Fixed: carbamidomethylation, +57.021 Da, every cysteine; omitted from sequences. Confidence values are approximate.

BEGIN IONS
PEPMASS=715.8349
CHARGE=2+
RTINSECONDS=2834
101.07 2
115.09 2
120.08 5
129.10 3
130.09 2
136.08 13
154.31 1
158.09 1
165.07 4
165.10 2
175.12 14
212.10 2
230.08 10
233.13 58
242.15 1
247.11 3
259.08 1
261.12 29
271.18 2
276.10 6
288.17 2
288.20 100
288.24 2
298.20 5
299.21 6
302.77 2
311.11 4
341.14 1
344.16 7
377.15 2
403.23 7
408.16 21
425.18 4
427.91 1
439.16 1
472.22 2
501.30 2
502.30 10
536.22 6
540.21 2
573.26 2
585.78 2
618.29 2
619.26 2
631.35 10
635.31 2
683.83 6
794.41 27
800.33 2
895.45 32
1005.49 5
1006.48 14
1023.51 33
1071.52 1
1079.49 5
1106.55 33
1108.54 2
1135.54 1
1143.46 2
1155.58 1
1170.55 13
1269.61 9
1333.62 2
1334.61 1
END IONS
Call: PYM(ox)QTYEVDLR - 99%
Modified residues: oxidation on M3; Chemical formula: C63H95N15O21S; Monoisotopic mass: 1429.6548 Da; Error: +0.3 ppm; Bond coverage: 10 of 10; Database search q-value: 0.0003; From protein: Succinate dehydrogenase [ubiquinone] iron-sulfur subunit, mitochondrial (SdhB, P21914); Location: 63-73; Species: Drosophila melanogaster
Matched peaks: Q immonium = 101.07, Y immonium = 136.08, y1-NH3 = 158.09, y1 = 175.12, a2 = 233.13, b2 = 261.12, y2-NH3 = 271.18, internal M(ox)Q = 276.10, y2 = 288.20, internal YM(ox) = 311.11, b3-CH4SO = 344.16, internal M(ox)QT = 377.15, y3 = 403.23, b3 = 408.16, y4 = 502.30, b4 = 536.22, b5-CH4SO = 573.26, y9 2+ = 585.78, b5-H2O = 619.26, y5 = 631.35, precursor-CH4SO 2+ = 683.83, y6 = 794.41, b6 = 800.33, y7 = 895.45, y8-H2O = 1005.49, y8-NH3 = 1006.48, y8 = 1023.51, y9-CH4SO = 1106.55, b9 = 1143.46, y9 = 1170.55, y10-CH4SO = 1269.61, y10 = 1333.62

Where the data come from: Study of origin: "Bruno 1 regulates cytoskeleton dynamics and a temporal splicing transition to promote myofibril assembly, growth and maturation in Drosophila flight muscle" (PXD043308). The sample derives from Drosophila melanogaster. Recorded for this sample: material: flight muscle. The digesting enzyme was trypsin. Setup: Q Exactive HF, HCD.